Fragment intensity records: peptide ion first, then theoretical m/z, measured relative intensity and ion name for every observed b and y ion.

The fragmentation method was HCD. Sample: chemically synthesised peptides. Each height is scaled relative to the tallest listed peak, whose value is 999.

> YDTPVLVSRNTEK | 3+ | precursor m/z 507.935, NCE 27
147.113	40	y1
279.098	390	b2
380.145	80	b3
417.227	20	y7²⁺
473.769	70	y8²⁺
523.304	90	y9²⁺
571.830	999	y10²⁺
622.354	889	y11²⁺
647.347	10	y5
679.867	639	y12²⁺
734.379	70	y6
833.448	70	y7
946.532	80	y8
1045.600	20	y9

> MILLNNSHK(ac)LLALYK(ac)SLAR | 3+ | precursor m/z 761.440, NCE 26
245.132	340	b2
246.156	40	y2
358.216	200	b3
390.224	120	y6²⁺
446.272	150	y4
446.766	50	y7²⁺
547.295	170	b9²⁺
603.837	150	b10²⁺
616.378	220	y5
660.379	100	b11²⁺
695.897	130	b12²⁺
748.951	50	y12²⁺
779.441	420	y6
792.467	50	y13²⁺
849.489	170	y14²⁺
892.525	270	y7
906.510	440	y15²⁺
962.540	100	b16²⁺
963.052	529	y16²⁺
963.562	699	y8
1019.594	999	y17²⁺
1076.136	60	y18²⁺
1076.646	250	y9
1189.730	40	y10
1206.666	50	b10
1390.787	60	b12

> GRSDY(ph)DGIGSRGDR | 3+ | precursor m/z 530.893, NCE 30
175.119	200	y1
214.130	80	b2
295.654	40	y5²⁺
301.162	20	b3
324.165	170	y6²⁺
347.167	40	y3
380.707	70	y7²⁺
409.217	999	y8²⁺
416.137	10	b7²⁺
416.189	100	b4
466.731	20	y9²⁺
588.246	160	y10²⁺
622.756	20	b11²⁺
645.759	50	y11²⁺
659.219	20	b5
689.275	240	y12²⁺
708.781	280	b13²⁺
774.245	350	b6
831.267	150	b7
944.351	60	b8

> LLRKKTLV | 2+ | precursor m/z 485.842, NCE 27
118.086	20	y1
231.170	100	y2
320.237	50	b5²⁺
332.218	20	y3
370.761	60	b6²⁺
383.277	20	b3
427.303	999	b7²⁺
460.313	30	y4
511.371	30	b4
639.466	180	b5
740.514	70	b6
744.509	30	y6
853.598	20	b7

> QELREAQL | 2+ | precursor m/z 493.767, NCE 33
132.102	643	y1
258.108	186	b2
260.160	102	y2
364.190	135	b6²⁺
428.220	677	b7²⁺
527.294	51	b4
616.341	372	y5
656.336	135	b5
727.373	914	b6
729.425	999	y6
855.432	339	b7
858.468	372	y7

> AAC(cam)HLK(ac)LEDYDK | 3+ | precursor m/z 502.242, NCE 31
143.081	380	b2
147.113	519	y1
262.140	460	y2
362.184	200	b6²⁺
425.203	509	y3
440.171	160	b4
540.230	539	y4
553.255	400	b5
601.806	619	y9²⁺
669.273	619	y5
681.822	999	y10²⁺
717.340	849	y11²⁺
723.361	519	b6
782.357	749	y6
952.462	420	y7
1065.546	370	y8
1202.605	60	y9

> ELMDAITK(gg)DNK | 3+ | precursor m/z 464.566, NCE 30
147.113	80	y1
243.134	70	b2
261.156	290	y2
309.664	30	y4²⁺
360.188	150	y5²⁺
376.183	200	y3
416.730	90	y6²⁺
452.248	40	y7²⁺
509.762	40	y8²⁺
560.238	40	b5
575.282	30	y9²⁺
618.321	290	y4
719.368	999	y5
832.452	170	y6
903.489	130	y7
1018.516	120	y8

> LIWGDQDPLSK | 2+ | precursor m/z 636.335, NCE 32
147.113	60	y1
227.175	220	b2
234.145	220	y2
347.229	20	y3
413.255	20	b3
444.282	989	y4
470.276	30	b4
523.251	200	y9²⁺
559.309	100	y5
687.367	140	y6
802.394	160	y7
828.389	20	b7
859.416	799	y8
1045.495	999	y9
1158.579	50	y10

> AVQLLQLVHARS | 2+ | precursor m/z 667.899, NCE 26
171.113	170	b2
262.151	150	y2
299.171	959	b3
333.188	370	y3
405.733	20	y7²⁺
412.255	679	b4
462.275	70	y8²⁺
470.247	759	y4
518.817	170	y9²⁺
525.340	360	b5
569.315	569	y5
582.846	969	y10²⁺
615.378	490	b11²⁺
632.380	130	y11²⁺
653.398	160	b6
682.399	559	y6
766.482	250	b7
810.458	999	y7
865.551	170	b8
923.542	729	y8
1002.609	140	b9
1036.626	400	y9
1073.647	60	b10
1164.685	180	y10

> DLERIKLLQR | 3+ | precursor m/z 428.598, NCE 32
175.119	190	y1
208.634	10	y3²⁺
229.118	60	b2
257.635	20	b4²⁺
265.176	10	y4²⁺
303.178	210	y2
329.224	20	y5²⁺
416.262	539	y3
434.766	80	b7²⁺
463.817	170	y7²⁺
514.262	200	b4
528.338	999	y8²⁺
529.346	629	y4
584.880	150	y9²⁺
627.346	50	b5
657.441	80	y5
755.441	150	b6
770.525	30	y6
868.525	10	b7

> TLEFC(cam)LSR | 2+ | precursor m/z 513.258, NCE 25
175.119	20	y1
215.139	420	b2
262.151	60	y2
268.136	10	y4²⁺
341.671	10	y5²⁺
344.182	110	b3
375.235	60	y3
406.192	30	y6²⁺
462.734	50	y7²⁺
491.250	20	b4
535.266	130	y4
682.334	380	y5
811.377	999	y6
924.461	30	y7

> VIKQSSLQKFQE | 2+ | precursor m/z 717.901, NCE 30
148.060	50	y1
213.160	170	b2
276.119	140	y2
341.255	70	b3
423.187	110	y3
469.313	270	b4
551.282	300	y4
556.345	50	b5
580.345	60	b10²⁺
611.825	999	y10²⁺
643.377	40	b6
644.375	230	b11²⁺
668.367	130	y11²⁺
679.341	140	y5
756.461	80	b7
792.425	90	y6
879.457	150	y7
884.520	120	b8
966.489	320	y8
1012.615	110	b9
1094.548	250	y9
1159.683	130	b10
1222.643	250	y10

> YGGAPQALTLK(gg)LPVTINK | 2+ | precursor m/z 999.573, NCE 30
147.113	60	y1
221.092	50	b2
261.156	390	y2
278.114	330	b3
349.151	150	b4
374.240	130	y3
446.203	40	b5
475.287	370	y4
570.361	80	y9²⁺
574.262	80	b6
574.356	30	y5
645.299	180	b7
671.409	999	y6
758.383	190	b8
784.493	390	y7
825.501	749	y14²⁺
859.431	70	b9
972.515	80	b10
1026.631	300	y8
1139.715	210	y9
1214.653	80	b11
1240.762	480	y10
1327.737	110	b12
1353.846	200	y11
1424.884	140	y12
1523.858	30	b14
1649.995	80	y14